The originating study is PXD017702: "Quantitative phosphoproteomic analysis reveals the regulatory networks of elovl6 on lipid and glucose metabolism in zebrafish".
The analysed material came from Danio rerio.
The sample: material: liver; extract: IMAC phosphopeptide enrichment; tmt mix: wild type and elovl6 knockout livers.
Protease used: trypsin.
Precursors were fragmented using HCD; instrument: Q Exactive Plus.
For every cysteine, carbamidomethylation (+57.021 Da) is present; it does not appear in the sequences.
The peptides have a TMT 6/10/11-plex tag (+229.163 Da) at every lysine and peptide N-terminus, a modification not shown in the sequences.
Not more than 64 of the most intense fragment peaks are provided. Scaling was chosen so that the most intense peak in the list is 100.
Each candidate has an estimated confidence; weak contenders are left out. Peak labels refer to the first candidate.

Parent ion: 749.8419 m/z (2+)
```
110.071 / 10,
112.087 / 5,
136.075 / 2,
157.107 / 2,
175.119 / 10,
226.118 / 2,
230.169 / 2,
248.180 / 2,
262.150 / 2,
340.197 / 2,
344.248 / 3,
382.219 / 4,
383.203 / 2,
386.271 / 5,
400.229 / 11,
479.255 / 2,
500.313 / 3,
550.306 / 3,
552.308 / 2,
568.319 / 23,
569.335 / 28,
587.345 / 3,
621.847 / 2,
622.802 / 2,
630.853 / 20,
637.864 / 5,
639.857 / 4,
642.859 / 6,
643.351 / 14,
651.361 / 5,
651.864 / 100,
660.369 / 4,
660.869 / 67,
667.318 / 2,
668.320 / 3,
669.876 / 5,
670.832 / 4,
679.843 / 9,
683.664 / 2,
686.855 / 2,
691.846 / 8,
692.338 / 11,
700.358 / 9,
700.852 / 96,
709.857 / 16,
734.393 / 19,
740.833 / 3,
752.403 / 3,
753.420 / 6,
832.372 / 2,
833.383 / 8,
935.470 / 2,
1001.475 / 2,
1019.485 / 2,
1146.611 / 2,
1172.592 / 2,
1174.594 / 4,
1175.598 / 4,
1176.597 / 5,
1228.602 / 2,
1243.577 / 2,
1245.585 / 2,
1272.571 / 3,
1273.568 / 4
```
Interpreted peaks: 112.087 is imm(R-NH3), 157.107 is y1-H2O, 175.119 is y1, 230.169 is intact tag, 382.219 is y3-H2O, 383.203 is y3-NH3, 386.271 is b1, 400.229 is y3, 500.313 is b2, 568.319 is y5, 569.335 is b3-H3PO4, 667.318 is b3, 700.852 is precursor-H3PO4++, 734.393 is y7-H3PO4, 740.833 is precursor-H2O++, 832.372 is y7, 833.383 is b5-H3PO4, 1001.475 is b7-H3PO4
Top hit: RNS(ph)PS(ph)PAPQR
Match probability: 0.99
Elemental formula: C53[13C]4H98N19[15N]O23P2
Calculated monoisotopic mass: 1497.6693 Da
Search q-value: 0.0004
Organism: Danio rerio